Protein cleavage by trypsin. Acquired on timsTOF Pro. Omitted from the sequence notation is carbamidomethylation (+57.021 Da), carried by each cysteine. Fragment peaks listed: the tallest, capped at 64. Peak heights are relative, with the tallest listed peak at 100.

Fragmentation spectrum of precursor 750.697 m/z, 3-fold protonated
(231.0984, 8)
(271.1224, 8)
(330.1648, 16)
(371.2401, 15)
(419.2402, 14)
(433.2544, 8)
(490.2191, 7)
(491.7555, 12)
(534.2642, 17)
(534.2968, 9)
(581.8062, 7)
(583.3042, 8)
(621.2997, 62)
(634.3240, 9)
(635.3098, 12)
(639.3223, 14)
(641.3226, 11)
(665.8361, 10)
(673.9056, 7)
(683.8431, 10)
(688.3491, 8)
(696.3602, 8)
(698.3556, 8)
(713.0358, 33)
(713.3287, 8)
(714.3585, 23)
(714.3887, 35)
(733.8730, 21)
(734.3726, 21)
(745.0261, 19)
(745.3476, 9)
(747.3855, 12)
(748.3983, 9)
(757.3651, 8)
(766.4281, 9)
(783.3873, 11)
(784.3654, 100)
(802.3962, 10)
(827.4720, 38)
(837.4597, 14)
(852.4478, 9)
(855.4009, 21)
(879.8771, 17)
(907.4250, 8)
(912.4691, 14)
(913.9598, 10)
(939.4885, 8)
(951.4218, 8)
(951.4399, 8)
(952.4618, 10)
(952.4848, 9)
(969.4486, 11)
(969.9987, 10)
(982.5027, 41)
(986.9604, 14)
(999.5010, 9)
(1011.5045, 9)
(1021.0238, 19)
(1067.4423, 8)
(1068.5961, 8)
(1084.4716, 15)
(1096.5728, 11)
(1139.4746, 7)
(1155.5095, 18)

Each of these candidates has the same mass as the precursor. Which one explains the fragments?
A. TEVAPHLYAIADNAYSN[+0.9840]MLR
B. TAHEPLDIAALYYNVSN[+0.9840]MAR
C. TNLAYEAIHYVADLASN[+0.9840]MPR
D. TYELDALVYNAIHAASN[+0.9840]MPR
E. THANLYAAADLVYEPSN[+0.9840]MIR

Candidate A.

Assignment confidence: very high
Identified fragments:
y3 419.24
y4 534.26
y5 621.30
y6 784.37
y7 855.40
y8 969.45
y9 1084.47
y10 1155.51
b2 231.10
b3 330.16
b6 635.31
b7 748.40
b9 982.50
b9²⁺ 491.76
b12²⁺ 641.32
b13²⁺ 698.36
b14²⁺ 733.87
y8-H2O 951.44
y9-NH3 1067.44
y17-NH3²⁺ 952.46
b17-H2O²⁺ 907.43
p-NH3³⁺ 745.03
b14²⁺ isotope 734.37